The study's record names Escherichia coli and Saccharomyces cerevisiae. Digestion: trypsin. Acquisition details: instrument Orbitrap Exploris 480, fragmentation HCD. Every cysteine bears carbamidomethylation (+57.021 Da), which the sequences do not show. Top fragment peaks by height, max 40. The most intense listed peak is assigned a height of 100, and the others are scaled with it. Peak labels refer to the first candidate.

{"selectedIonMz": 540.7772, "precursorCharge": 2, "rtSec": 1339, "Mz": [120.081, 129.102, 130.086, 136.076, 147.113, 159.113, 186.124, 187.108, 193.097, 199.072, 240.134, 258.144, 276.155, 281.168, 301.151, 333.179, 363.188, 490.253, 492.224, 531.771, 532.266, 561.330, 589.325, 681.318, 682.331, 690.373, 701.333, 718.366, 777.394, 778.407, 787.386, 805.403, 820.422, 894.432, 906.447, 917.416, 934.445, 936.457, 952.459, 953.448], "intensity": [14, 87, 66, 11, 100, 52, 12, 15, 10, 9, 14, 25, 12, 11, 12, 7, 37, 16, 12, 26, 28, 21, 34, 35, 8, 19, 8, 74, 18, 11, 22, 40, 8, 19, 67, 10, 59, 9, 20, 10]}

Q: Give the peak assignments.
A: y(1) +K = 147.11; y(2) +E = 276.16; y(3) +S = 363.19; y(4) +E = 492.22; b(3) +RFW = 490.25; b(4) +V = 589.33; b(5) +E = 718.37; b(6) +S = 805.40; b(7) +E = 934.45; y(1)-18 = 129.10; y(1)-17 = 130.09; y(2)-18 = 258.14; b(6)-18 = 787.39; b(7)-17 = 917.42; a(4) = 561.33; a(5) = 690.37; a(7) = 906.45; precursor-18^2 = 531.77; precursor-17^2 = 532.27; imm. F = 120.08

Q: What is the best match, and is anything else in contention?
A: RFWVESEK (99%)

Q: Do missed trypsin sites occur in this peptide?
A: 1 found, after R1.

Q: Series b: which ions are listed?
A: b3, b4, b5, b6 and b7.